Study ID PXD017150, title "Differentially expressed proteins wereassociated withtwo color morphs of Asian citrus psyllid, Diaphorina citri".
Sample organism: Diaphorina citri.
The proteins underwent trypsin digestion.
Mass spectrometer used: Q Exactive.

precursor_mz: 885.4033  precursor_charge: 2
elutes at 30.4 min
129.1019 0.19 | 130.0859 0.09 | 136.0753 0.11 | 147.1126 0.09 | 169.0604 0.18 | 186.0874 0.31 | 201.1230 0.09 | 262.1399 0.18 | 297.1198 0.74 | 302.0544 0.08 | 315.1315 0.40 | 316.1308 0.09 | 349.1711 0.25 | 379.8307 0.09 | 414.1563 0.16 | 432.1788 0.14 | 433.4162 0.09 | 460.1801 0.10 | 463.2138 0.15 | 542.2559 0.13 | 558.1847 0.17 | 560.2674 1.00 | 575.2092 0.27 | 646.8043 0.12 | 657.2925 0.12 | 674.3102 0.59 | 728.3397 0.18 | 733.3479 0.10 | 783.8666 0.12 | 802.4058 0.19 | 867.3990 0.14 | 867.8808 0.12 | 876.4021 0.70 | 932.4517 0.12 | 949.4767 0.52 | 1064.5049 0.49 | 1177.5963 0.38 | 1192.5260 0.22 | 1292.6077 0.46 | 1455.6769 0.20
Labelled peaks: 129.1019 is y1-H2O, 130.0859 is y1-NH3, 136.0753 is Imm-Y, 147.1126 is y1, 169.0604 is b2-H2O, 186.0874 is int(GQ), 262.1399 is y2, 297.1198 is b3-H2O, 315.1315 is b3, 349.1711 is y3, 460.1801 is b4-H2O, 463.2138 is y4, 542.2559 is y5-H2O, 560.2674 is y5, 575.2092 is b5-H2O, 646.8043 is y11²⁺, 657.2925 is y6-NH3, 674.3102 is y6, 728.3397 is y12²⁺, 783.8666 is y13-NH3²⁺, 802.4058 is y7, 876.4021 is precursor-H2O²⁺, 932.4517 is y8-NH3, 949.4767 is y8, 1064.5049 is y9, 1177.5963 is y10, 1192.5260 is b10-H2O, 1292.6077 is y11, 1455.6769 is y12
Putative IDs:
  EGQYDLDFKNPNSDK: confident
Mods: none
Molecular formula: C76H112N20O29
Calculated mass: 1768.7904 Da
Precursor error: +0.9 ppm
Intensity explained: 87%
Cleavages seen: 12 of 14
From protein: Enolase (LOC103518187, A0A3Q0JGQ6)
Residues: 269-283
Neutral mass: 1768.792 Da
Order not shown by the fragments: E1-Q3